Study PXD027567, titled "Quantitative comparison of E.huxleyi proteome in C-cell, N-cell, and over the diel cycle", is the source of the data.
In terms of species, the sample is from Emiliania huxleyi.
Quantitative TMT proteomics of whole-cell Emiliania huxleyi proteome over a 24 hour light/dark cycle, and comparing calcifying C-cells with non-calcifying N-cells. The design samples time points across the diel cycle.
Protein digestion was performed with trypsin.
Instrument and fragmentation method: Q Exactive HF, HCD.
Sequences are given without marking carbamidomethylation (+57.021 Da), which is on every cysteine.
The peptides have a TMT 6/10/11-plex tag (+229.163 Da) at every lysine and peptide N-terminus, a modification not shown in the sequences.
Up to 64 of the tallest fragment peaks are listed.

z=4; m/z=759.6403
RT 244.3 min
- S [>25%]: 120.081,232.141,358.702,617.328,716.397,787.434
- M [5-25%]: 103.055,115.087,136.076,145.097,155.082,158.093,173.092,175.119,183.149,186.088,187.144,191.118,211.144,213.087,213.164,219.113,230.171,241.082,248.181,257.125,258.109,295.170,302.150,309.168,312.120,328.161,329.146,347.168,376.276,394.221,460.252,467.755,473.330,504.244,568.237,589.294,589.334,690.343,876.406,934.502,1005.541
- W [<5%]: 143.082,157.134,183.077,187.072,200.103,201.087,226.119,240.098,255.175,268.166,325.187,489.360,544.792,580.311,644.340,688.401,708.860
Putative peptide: GCGIVAFATAQEAANAIATLGETELDGR
Est. probability: 0.90
Runners-up: n/a
Modified residues: only the fixed ones | Matched intensity: 69%
Marked peaks:
m/z 120.081: Imm-F
m/z 617.328: b4
m/z 232.141: y2
m/z 787.434: b6
m/z 716.397: b5
m/z 230.171: intact tag
m/z 876.406: y8
m/z 504.244: b3
m/z 191.118: internal AF-CO
m/z 173.092: internal AT
m/z 589.334: a4
m/z 934.502: b7
m/z 690.343: y6
m/z 186.088: internal AN
m/z 158.093: y1-NH3
m/z 258.109: internal QE
m/z 460.252: y4
m/z 347.168: y3
m/z 219.113: internal AF
m/z 155.082: internal AT-H2O
m/z 257.125: internal AAN
m/z 175.119: y1
m/z 329.146: internal AQE
m/z 145.097: internal AT-CO
m/z 115.087: internal AA-CO
m/z 589.294: y5
m/z 328.161: internal AANA
m/z 1005.541: b8
m/z 187.072: internal GE
m/z 240.098: internal QE-H2O
m/z 183.077: internal EA-H2O
m/z 143.082: internal AA
m/z 201.087: internal EA
m/z 688.401: a5
m/z 200.103: internal AQ